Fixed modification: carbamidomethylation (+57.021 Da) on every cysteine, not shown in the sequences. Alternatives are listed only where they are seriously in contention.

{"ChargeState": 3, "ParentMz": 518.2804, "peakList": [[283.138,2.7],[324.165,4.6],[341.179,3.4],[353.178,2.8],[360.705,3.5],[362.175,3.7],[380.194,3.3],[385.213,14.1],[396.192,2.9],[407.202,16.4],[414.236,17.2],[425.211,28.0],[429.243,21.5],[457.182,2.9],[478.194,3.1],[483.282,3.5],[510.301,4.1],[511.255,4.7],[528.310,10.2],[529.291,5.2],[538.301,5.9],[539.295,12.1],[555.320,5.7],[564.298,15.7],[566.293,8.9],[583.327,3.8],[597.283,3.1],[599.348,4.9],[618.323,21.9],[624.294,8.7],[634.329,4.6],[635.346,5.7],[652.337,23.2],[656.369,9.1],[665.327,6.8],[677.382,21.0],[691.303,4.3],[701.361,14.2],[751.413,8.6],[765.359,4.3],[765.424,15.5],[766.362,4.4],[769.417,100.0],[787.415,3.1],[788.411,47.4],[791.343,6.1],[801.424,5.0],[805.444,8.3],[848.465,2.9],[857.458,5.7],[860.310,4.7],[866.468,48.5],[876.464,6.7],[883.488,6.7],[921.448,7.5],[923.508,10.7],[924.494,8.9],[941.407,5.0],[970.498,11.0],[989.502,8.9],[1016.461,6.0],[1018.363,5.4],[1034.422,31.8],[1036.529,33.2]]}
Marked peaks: y5 564.298; y6 +L 677.382; y7 +Q(-nh3) 788.411; b3 +HVS 324.165; b4 +T 425.211; b5 +L 538.301; b6 +N 652.337; b7 +I 765.424; b8 +Q(-nh3) 876.464; y8-18 883.488; b4-18 407.202; b6-18 634.329; a5 510.301; a8 848.465
Sequences that fit: {"HVSTLNIQ(-nh3)LSDSKK": "75%"}
Precursor neutral mass: 1551.819 Da

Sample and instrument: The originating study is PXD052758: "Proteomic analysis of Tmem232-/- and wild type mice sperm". The sample derives from Mus musculus. The sample: material: sperm from caudal epididymis; time: 8 weeks old; multiplexed genotypes: Tmem232 knockout and wild type. Proteins were subjected to digestion with trypsin. Measurements were performed with timsTOF Pro as the instrument. Fragments with a clear isotope pattern were recalculated as singly charged ions.